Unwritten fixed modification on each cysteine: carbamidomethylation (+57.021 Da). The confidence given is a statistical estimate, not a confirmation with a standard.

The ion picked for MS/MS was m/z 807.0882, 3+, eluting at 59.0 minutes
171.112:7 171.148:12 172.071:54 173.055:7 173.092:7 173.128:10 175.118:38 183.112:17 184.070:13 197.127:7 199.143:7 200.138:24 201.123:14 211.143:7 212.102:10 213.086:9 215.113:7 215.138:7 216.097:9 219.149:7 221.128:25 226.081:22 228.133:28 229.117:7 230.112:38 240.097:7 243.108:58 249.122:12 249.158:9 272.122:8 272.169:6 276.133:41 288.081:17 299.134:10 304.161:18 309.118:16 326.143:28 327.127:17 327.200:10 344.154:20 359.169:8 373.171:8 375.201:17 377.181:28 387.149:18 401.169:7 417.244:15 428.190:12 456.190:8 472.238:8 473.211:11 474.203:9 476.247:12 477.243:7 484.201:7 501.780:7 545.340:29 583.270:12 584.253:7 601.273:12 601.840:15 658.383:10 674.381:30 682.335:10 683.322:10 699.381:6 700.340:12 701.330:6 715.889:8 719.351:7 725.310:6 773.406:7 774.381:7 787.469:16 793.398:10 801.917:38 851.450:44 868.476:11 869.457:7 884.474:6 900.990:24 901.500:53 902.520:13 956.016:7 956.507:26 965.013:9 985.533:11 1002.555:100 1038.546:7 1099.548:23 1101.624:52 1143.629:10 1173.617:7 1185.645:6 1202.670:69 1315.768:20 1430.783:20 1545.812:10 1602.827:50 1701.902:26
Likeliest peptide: NGATFQVVGDDLTVTNIEKIER (0.99)
Modified residues: none
Elemental formula: C104H171N29O37
Calculated monoisotopic mass: 2418.2391 Da
Intensity explained: 83%
Cleavages seen: 20 of 21
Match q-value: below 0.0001
Order not shown by the fragments: N1-G2
Marked peaks:
* 175.118 = y1
* 304.161 = y2
* 417.244 = y3
* 545.340 = y4
* 674.381 = y5
* 787.469 = y6
* 901.500 = y7
* 1002.555 = y8
* 501.780 = y8 2+
* 1101.624 = y9
* 1202.670 = y10
* 601.840 = y10 2+
* 1315.768 = y11
* 658.383 = y11 2+
* 1430.783 = y12
* 715.889 = y12 2+
* 1545.812 = y13
* 773.406 = y13 2+
* 1602.827 = y14
* 801.917 = y14 2+
* 1701.902 = y15
* 851.450 = y15 2+
* 900.990 = y16 2+
* 965.013 = y17 2+
* 1038.546 = y18 2+
* 172.071 = b2
* 243.108 = b3
* 344.154 = b4
* 884.474 = y7-NH3
* 985.533 = y8-NH3
* 1185.645 = y10-NH3
* 793.398 = y14-NH3 2+
* 956.016 = y17-H2O 2+
* 956.507 = y17-NH3 2+
* 226.081 = b3-NH3
* 326.143 = b4-H2O
* 327.127 = b4-NH3
* 473.211 = b5-H2O
* 474.203 = b5-NH3
* 601.273 = b6-H2O
* 700.340 = b7-H2O
* 701.330 = b7-NH3
* 215.113 = a3
* 171.148 = internal VV-CO
* 173.055 = internal GD
* 173.092 = internal AT
* 173.128 = internal TV-CO
* 183.112 = internal TV-H2O
* 197.127 = internal LT-H2O
* 199.143 = internal VV
* 200.138 = internal QV-CO
* 201.123 = internal TV
* 212.102 = internal GAT-H2O
* 215.138 = internal LT
* 216.097 = internal TN
* 221.128 = internal TF-CO
* 228.133 = internal QV
* 229.117 = internal DL
* 230.112 = internal GAT
* 249.122 = internal TF
* 272.122 = internal VGD
* 276.133 = internal FQ
* 288.081 = internal GDD
* 327.200 = internal QVV
* 359.169 = internal TFQ-H2O
* 375.201 = internal FQV
* 377.181 = internal TFQ
* 387.149 = internal VGDD
* 476.247 = internal TFQV

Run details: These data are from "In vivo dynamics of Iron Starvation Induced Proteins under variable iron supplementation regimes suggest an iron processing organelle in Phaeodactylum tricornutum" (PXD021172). Species: Phaeodactylum tricornutum. Protein cleavage by trypsin. Instrument: Q Exactive Plus.